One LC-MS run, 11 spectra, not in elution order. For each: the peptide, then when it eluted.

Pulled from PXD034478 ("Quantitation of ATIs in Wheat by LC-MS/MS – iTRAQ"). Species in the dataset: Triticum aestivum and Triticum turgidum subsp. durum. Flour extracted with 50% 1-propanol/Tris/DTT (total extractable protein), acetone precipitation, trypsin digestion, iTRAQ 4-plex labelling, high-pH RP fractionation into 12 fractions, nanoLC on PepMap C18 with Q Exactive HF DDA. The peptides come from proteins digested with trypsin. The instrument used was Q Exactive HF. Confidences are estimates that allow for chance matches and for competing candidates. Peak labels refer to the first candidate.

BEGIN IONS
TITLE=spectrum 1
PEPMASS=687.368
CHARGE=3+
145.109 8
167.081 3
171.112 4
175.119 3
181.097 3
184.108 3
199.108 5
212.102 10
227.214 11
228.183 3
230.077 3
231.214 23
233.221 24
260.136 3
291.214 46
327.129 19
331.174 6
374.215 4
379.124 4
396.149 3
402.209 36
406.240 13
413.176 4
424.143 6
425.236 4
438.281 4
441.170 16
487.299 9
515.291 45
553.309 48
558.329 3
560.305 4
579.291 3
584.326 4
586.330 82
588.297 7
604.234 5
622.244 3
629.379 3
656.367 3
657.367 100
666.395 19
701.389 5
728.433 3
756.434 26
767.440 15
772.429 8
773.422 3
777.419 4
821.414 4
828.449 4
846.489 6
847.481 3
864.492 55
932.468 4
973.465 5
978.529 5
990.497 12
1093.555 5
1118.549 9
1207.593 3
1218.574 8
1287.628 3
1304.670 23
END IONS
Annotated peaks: 145.109 [intact tag], 171.112 [internal-AV], 181.097 [internal-PT-H2O], 184.108 [internal-PN-CO], 199.108 [internal-PT], 212.102 [internal-PN], 230.077 [internal-ND], 260.136 [b1], 291.214 [y1], 327.129 [internal-PND], 331.174 [b2], 374.215 [a3], 402.209 [b3], 406.240 [y2], 441.170 [internal-PNDN], 487.299 [a4], 515.291 [b4], 553.309 [y3], 586.330 [b5], 657.367 [b6], 666.395 [y4], 756.434 [b7], 767.440 [y5], 846.489 [y6-H2O], 864.492 [y6], 978.529 [y7], 1093.555 [y8], 1207.593 [y9], 1287.628 [y10-NH3], 1304.670 [y10]
First choice: [iTRAQ4plex]-DAALAAVPNDNPTIFDK[iTRAQ4plex]
Confidence: 99%
Eluted at 51.1 min

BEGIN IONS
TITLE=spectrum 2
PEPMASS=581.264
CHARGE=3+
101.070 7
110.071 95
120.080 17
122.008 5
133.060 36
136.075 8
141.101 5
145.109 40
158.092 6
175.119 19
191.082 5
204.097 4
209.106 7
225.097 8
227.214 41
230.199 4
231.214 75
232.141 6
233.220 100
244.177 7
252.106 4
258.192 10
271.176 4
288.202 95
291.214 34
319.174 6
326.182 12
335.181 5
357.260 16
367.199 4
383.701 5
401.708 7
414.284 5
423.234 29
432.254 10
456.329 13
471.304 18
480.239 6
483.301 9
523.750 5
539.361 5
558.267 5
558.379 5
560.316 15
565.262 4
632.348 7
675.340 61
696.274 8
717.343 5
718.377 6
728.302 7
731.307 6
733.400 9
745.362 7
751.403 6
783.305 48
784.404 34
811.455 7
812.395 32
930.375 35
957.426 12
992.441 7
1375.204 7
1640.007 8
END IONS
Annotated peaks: 101.070 [imm. Q], 110.071 [imm. H], 120.080 [imm. F], 145.109 [intact tag], 158.092 [y1-NH3], 175.119 [y1], 232.141 [b1], 271.176 [y2-NH3], 288.202 [y2], 319.174 [b2], 432.254 [b3], 480.239 [b7++], 523.750 [b8++], 558.267 [b9-H2O++], 560.316 [b4], 675.340 [b5], 696.274 [y6], 783.305 [y7], 784.404 [a6], 812.395 [b6], 930.375 [y8]
First choice: [iTRAQ4plex]-SSLQDHFSSC[Methylthio]GDIR
Confidence: 99%
Eluted at 35.5 min

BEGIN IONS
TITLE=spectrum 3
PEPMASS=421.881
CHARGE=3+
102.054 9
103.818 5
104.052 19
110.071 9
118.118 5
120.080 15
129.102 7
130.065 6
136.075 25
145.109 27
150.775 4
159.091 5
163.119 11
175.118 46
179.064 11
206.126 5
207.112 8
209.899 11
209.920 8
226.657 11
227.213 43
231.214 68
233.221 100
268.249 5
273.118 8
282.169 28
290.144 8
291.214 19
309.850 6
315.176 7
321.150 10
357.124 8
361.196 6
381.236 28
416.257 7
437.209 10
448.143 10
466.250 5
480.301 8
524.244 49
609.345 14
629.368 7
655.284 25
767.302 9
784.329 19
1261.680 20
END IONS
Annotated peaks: 102.054 [imm. E], 104.052 [imm. M], 110.071 [imm. H], 120.080 [imm. F], 145.109 [intact tag], 175.118 [y1], 273.118 [y2-NH3], 282.169 [b1], 290.144 [y2], 381.236 [b2], 437.209 [y3], 480.301 [b3], 524.244 [y4], 609.345 [b4], 655.284 [y5], 767.302 [y6-NH3], 784.329 [y6]
First choice: [iTRAQ4plex]-HVVEMSFDR
Confidence: 99%
Eluted at 22.9 min

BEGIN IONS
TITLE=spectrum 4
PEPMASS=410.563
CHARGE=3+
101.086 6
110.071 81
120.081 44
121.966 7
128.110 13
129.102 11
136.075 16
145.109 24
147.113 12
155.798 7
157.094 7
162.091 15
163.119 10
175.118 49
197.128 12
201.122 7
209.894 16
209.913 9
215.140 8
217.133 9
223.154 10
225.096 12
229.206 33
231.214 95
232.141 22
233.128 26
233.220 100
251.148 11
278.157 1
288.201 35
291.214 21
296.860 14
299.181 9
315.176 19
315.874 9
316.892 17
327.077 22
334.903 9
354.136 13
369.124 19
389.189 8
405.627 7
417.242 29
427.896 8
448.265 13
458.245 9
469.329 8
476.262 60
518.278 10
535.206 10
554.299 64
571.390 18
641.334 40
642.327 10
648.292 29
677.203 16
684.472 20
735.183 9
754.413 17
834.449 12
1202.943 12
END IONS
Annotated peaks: 110.071 [imm. H], 120.081 [imm. F], 145.109 [intact tag], 175.118 [y1], 232.141 [b1], 288.201 [y2], 354.136 [internal-SHE], 417.242 [y3], 448.265 [a3], 458.245 [b3-H2O], 476.262 [b3], 554.299 [y4], 641.334 [y5], 754.413 [y6]
First choice: [iTRAQ4plex]-SPFLSHEIR
Confidence: 99%
Eluted at 23.6 min

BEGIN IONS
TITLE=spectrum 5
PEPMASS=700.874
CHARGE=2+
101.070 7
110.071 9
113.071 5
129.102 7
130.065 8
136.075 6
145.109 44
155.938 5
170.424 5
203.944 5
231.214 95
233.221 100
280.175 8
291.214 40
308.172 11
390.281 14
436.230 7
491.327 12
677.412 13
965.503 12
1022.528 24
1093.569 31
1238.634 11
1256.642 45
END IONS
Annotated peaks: 136.075 [imm. Y], 145.109 [intact tag], 280.175 [a1], 291.214 [y1], 308.172 [b1], 390.281 [y2], 436.230 [b3], 491.327 [y3], 677.412 [y4], 965.503 [y7], 1022.528 [y8], 1093.569 [y9]
First choice: [iTRAQ4plex]-YAGSSNWTVK[iTRAQ4plex]
Confidence: 99%
Eluted at 26.5 min

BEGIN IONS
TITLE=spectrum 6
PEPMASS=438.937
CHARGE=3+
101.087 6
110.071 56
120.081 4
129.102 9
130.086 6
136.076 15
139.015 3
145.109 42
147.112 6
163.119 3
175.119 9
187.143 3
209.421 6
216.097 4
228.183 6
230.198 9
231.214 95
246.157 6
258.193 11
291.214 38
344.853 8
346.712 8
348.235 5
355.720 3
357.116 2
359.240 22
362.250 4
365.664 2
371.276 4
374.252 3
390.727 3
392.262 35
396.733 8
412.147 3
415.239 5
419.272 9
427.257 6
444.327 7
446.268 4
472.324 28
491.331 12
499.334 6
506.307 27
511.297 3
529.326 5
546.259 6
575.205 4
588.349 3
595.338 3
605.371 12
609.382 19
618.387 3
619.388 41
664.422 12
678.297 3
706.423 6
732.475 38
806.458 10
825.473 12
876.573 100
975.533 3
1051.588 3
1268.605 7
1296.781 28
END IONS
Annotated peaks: 110.071 [imm. H], 145.109 [intact tag], 246.157 [b1], 291.214 [y1], 346.712 [b5-H2O++], 355.720 [b5++], 359.240 [b2], 374.252 [y2-H2O], 392.262 [y2], 444.327 [a3], 472.324 [b3], 491.331 [y3], 588.349 [y4-NH3], 605.371 [y4], 609.382 [b4], 706.423 [y5], 806.458 [b6-H2O], 825.473 [y6-H2O]
First choice: [iTRAQ4plex]-TLIHTNVTK[iTRAQ4plex]
Confidence: 99%
Eluted at 18.3 min

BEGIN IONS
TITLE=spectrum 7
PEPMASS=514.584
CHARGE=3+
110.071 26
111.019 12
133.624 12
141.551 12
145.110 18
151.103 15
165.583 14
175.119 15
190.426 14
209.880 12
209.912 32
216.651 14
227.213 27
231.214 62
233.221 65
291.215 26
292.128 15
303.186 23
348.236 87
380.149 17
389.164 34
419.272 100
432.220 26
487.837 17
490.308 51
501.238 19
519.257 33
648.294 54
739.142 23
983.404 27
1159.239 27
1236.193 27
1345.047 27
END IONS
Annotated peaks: 145.110 [intact tag], 291.215 [y1], 348.236 [y2], 419.272 [y3], 432.220 [b3], 490.308 [y4], 501.238 [b4-H2O], 519.257 [b4], 648.294 [b5]
First choice: [iTRAQ4plex]-ESASEM[Oxidation]ADAAAGK[iTRAQ4plex]
Confidence: 99%
Eluted at 15.7 min

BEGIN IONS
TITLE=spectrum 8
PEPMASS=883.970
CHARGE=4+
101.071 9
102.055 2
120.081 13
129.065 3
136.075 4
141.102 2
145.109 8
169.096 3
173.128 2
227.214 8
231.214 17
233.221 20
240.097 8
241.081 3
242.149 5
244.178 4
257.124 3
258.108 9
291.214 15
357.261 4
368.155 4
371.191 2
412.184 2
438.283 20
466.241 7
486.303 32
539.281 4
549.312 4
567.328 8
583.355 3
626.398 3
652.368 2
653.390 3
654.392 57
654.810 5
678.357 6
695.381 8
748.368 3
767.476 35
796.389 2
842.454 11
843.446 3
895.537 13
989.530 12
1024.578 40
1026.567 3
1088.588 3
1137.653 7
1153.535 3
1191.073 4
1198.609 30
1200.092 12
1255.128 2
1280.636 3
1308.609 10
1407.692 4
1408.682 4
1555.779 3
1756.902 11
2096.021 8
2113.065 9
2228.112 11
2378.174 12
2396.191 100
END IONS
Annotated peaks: 101.071 [imm. Q], 102.055 [imm. E], 120.081 [imm. F], 141.102 [internal-PA-CO], 145.109 [intact tag], 169.096 [internal-PA], 240.097 [internal-QE-H2O], 242.149 [internal-LQ], 244.178 [b1], 258.108 [internal-QE], 291.214 [y1], 357.261 [b2], 371.191 [internal-LQE], 412.184 [internal-PADQ], 438.283 [y2], 486.303 [b3], 539.281 [internal-PALQE], 549.312 [y3-H2O], 567.328 [y3], 583.355 [b4], 626.398 [a5], 652.368 [internal-PALQEL], 654.392 [b5], 678.357 [y4-NH3], 695.381 [y4], 767.476 [b6], 842.454 [y5], 895.537 [b7], 989.530 [y6], 1024.578 [b8], 1088.588 [y7], 1137.653 [b9], 1198.609 [y19++], 1255.128 [y20++], 1756.902 [y13], 2113.065 [y16], 2228.112 [y17], 2378.174 [y19-H2O], 2396.191 [y19]
First choice: [iTRAQ4plex]-VIEPALQELPADQLDRPASQEVFFQEFK[iTRAQ4plex]
Confidence: 99%
Eluted at 72.7 min

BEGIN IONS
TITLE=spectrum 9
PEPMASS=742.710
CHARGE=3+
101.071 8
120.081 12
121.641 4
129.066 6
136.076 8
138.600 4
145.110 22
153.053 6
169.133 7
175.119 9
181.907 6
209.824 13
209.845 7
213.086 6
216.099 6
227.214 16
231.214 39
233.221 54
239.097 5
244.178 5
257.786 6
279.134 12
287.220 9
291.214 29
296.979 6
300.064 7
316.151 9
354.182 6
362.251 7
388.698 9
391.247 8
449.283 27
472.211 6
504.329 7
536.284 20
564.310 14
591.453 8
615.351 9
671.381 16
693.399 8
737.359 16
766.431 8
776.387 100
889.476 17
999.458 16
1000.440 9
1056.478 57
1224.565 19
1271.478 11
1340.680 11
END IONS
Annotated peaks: 120.081 [imm. F], 136.076 [imm. Y], 145.110 [intact tag], 213.086 [internal-PD], 291.214 [y1], 316.151 [internal-IDS], 362.251 [y2], 388.698 [y6++], 449.283 [y3], 536.284 [b3], 564.310 [y4], 737.359 [b5], 776.387 [y6], 889.476 [y7], 999.458 [b7], 1056.478 [b8], 1224.565 [b10]
First choice: [iTRAQ4plex]-YIDSNFDGPALLPDDSAK[iTRAQ4plex]
Confidence: 99%
Eluted at 58.4 min

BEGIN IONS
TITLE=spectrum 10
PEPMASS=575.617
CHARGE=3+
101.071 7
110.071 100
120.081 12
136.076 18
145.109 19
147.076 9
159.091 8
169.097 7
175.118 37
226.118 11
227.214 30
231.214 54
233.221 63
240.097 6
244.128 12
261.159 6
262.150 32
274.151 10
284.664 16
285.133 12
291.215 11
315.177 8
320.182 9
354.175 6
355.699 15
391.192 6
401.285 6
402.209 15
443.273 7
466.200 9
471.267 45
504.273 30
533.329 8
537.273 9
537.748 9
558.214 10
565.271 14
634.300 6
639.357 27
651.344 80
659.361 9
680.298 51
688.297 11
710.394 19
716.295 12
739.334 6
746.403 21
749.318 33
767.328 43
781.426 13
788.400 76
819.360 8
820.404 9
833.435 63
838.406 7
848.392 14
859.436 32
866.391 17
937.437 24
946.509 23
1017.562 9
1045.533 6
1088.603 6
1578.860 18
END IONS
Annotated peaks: 101.071 [imm. Q], 110.071 [imm. H], 120.081 [imm. F], 136.076 [imm. Y], 145.109 [intact tag], 175.118 [y1], 244.128 [y4-NH3++], 261.159 [internal-FL], 262.150 [y2], 274.151 [b1], 285.133 [internal-HF], 391.192 [y3], 402.209 [b2], 504.273 [y4], 537.273 [a3], 537.748 [b8++], 565.271 [b3], 651.344 [y5], 680.298 [b4], 739.334 [a5], 749.318 [b5-H2O], 767.328 [b5], 788.400 [y6], 838.406 [a6], 848.392 [b6-H2O], 859.436 [y7], 866.391 [b6], 937.437 [b7], 1045.533 [y9]
First choice: [iTRAQ4plex]-EQYDSVAHFLESR
Confidence: 99%
Eluted at 44.8 min

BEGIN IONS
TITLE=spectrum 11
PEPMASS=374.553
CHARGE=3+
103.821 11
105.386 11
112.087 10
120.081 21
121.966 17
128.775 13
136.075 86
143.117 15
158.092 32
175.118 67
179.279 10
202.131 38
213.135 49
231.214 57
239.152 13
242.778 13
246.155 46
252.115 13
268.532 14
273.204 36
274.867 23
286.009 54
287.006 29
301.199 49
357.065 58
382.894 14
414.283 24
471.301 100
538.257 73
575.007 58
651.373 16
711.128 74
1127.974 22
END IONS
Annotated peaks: 112.087 [imm. R-NH3], 136.075 [imm. Y], 158.092 [y1-NH3], 175.118 [y1], 202.131 [b1], 246.155 [y2], 273.204 [a2], 301.199 [b2], 414.283 [b3], 471.301 [b4], 538.257 [y4]
First choice: [iTRAQ4plex]-GVLGIYEAR
Confidence: 99%
Eluted at 35.8 min